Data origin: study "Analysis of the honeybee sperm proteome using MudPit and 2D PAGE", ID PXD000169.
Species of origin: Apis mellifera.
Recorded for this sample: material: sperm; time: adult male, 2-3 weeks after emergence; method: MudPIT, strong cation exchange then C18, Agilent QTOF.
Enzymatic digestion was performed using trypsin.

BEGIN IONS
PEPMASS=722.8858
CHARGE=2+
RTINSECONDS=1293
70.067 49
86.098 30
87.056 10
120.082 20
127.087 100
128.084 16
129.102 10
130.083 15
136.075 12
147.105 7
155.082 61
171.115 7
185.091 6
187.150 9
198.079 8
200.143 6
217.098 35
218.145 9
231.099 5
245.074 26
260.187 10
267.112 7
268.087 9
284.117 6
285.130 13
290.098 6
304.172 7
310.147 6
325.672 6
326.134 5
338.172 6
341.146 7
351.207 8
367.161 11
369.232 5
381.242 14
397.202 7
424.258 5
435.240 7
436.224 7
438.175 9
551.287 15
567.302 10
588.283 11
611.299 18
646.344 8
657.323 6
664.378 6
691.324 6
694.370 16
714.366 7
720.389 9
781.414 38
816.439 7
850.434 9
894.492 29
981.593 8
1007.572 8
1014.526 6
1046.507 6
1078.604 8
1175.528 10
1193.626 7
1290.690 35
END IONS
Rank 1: GPPDAILGLTEAYK - 0.99
Elemental formula: C66H105N15O21
Matched intensity: 57%
Bonds covered: 8 of 13
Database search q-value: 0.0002
Cleavage: one end was not made by the enzyme
Residues the ladder does not order: G8-L9, T10-K14
Interpreted peaks:
| m/z | ion |
|---|---|
| 611.30 | y5 |
| 781.41 | y7 |
| 894.49 | y8 |
| 1007.57 | y9 |
| 1078.60 | y10 |
| 1193.63 | y11 |
| 1290.69 | y12 |
| 694.37 | y13++ |
| 155.08 | b2 |
| 367.16 | b4 |
| 551.29 | b6 |
| 664.38 | b7 |
| 129.10 | y1-H2O |
| 130.08 | y1-NH3 |
| 646.34 | b7-H2O |
| 816.44 | b9-H2O |
| 127.09 | a2 |
| 714.37 | prec-NH3++ |
| 171.12 | int. LG |
| 231.10 | int. TE |
| 397.20 | int. PDAI |
| 70.07 | imm. P |
| 86.10 | imm. L/I |
| 136.08 | imm. Y |